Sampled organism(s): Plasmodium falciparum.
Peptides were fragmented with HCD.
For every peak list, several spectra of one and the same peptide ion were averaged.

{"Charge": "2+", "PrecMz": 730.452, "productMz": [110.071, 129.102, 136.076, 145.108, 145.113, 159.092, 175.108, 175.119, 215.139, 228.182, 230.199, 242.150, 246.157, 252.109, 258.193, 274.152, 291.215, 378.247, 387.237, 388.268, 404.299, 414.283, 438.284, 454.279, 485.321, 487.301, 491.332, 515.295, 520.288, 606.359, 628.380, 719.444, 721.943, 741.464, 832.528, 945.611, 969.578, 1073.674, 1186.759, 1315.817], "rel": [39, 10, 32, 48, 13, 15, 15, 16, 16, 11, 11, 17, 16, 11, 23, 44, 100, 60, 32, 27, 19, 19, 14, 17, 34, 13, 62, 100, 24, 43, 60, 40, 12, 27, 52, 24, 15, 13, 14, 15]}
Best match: (itraq4)-EIQILLDISK(itraq4)
Certainty: confident
Calculated monoisotopic mass: 1458.8901 Da; Explained intensity: 68%; Order taken from the database: none
Identified fragments: 291.215 y1; 515.295 b3; 491.332 y3; 378.247 y2; 628.380 b4; 832.528 y6; 145.108 intact tag; 274.152 b1; 606.359 y4; 719.444 y5; 387.237 b2; 741.464 b5; 945.611 y7; 242.150 int(IQ); 246.157 a1; 969.578 b7; 1186.759 y9; 487.301 a3; 1073.674 y8; 721.943 parent-NH3++